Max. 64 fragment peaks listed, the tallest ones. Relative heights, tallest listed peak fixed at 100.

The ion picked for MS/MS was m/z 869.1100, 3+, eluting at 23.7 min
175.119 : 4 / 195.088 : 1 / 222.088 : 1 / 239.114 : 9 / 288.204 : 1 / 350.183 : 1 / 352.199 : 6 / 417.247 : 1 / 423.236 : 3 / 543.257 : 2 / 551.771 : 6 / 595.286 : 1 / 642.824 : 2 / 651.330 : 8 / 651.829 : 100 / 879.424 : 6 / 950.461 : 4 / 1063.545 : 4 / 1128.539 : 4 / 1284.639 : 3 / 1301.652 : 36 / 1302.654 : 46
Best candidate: (+43.01)-DRARAHVDALRTHLAPYSDELR
P(correct): 0.90
Molecular formula: C110H177N39O35
Error: -7.2 ppm
Matched intensity: 48%
Backbone bonds with an ion: 7 of 21
Taxon: Homo sapiens
Neutral mass: 2604.308 Da
Residues the ladder does not order: D1-R11, T12-H13, P16-D19
Assigned peaks: y11 isotope 1302.654; y11 1301.652; y11²⁺ 651.330; y7 879.424; int THL 352.199; y9 1063.545; y8 950.461; y1 175.119; int THLA 423.236; y3 417.247; y2 288.204

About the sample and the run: Derived from Homo sapiens. Sample details: material: blood plasma; clinical group: obesity; extract: undepleted plasma digest. Protease used: trypsin. Method used for fragmentation: HCD.